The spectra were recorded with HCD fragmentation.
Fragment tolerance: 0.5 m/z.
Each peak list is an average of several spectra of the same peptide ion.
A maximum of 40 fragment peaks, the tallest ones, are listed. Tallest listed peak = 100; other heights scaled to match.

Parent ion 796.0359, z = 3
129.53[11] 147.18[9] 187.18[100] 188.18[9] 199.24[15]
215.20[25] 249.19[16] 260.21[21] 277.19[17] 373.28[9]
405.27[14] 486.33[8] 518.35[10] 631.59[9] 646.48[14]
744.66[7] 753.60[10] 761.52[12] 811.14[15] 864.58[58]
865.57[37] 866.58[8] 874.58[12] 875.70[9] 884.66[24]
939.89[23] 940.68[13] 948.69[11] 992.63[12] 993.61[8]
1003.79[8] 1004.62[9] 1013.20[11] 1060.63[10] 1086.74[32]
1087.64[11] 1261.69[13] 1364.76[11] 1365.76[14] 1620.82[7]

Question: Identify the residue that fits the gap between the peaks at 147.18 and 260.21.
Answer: Between the peaks lies a gap of 113.03, matching leucine or isoleucine (L/I), for which the residue mass is 113.08.

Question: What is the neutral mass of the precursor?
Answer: The expression (m/z − 1.00728) × 3 evaluates to 2385.086 Da.

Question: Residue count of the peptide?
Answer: Residue count: 20.

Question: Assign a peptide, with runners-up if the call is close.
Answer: TIFEQFDEDSNGEIDKEELK
Conf.: firm, 99%
Close rivals: nothing close

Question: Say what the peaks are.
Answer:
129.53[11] [none] 147.18[9] [y1+] 187.18[100] [a2+] 188.18[9] [none] 199.24[15] [none]
215.20[25] [b2+] 249.19[16] [none] 260.21[21] [y2+] 277.19[17] [none] 373.28[9] [none]
405.27[14] [none] 486.33[8] [none] 518.35[10] [y4+] 631.59[9] [y11++] 646.48[14] [y5+]
744.66[7] [y13-H2O++] 753.60[10] [y13++] 761.52[12] [y6+] 811.14[15] [y14++] 864.58[58] [b7-NH3+]
865.57[37] [b7-NH3+ 13C] 866.58[8] [none] 874.58[12] [y7+] 875.70[9] [none] 884.66[24] [y15++]
939.89[23] [none] 940.68[13] [none] 948.69[11] [y16++] 992.63[12] [none] 993.61[8] [none]
1003.79[8] [none] 1004.62[9] [none] 1013.20[11] [y17++] 1060.63[10] [y9+] 1086.74[32] [y18++]
1087.64[11] [none] 1261.69[13] [y11+] 1364.76[11] [none] 1365.76[14] [none] 1620.82[7] [y14+]

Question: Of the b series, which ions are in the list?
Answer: b2.

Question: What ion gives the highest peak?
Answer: That peak, m/z 187.18, is a2+: the first 2 residues (TI), charge 1+, minus CO.

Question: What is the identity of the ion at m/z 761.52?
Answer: You are looking at y6+ at m/z 761.52, which corresponds to the last 6 residues (DKEELK), charge 1+.

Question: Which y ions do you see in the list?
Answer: y1, y2, y4, y5, y6, y7, y9, y11, y13, y14, y15, y16, y17 and y18.